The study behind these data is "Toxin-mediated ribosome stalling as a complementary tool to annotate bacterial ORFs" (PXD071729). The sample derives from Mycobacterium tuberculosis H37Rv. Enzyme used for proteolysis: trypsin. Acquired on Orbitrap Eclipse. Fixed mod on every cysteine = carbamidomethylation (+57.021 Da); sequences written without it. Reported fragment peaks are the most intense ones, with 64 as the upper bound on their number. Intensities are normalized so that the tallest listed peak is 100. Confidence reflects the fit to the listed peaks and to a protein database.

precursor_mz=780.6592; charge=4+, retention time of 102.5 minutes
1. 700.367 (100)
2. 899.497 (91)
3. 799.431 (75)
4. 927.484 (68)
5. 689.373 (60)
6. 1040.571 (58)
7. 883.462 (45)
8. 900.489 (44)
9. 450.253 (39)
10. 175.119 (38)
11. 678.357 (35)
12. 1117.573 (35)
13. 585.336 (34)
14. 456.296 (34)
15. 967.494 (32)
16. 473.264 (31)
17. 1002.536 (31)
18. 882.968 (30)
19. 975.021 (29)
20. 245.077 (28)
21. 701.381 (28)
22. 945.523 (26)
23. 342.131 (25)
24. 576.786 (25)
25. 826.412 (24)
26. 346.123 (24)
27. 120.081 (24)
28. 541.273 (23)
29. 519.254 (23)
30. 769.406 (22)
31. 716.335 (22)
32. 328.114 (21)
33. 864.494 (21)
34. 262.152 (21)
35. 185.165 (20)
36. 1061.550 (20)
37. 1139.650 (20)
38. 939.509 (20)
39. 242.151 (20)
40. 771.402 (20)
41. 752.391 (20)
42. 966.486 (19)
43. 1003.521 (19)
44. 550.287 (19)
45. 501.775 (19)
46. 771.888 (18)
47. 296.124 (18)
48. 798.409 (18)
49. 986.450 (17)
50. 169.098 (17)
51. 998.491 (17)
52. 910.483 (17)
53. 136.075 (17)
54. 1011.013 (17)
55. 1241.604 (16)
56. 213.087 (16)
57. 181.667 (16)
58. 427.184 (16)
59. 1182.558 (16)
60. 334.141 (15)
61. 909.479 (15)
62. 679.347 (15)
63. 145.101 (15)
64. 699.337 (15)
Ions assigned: 120.081 -> imm F; 175.119 -> y1; 473.264 -> y8 2+; 501.775 -> y9 2+; 550.287 -> y10-H2O 2+; 678.357 -> y5; 752.391 -> b8-NH3; 769.406 -> b8; 945.523 -> y8; 1002.536 -> y9; 1117.573 -> y10
Leading candidate: VGQANSVLVITAGPHTDQTLDGPGLQDFIR (60%)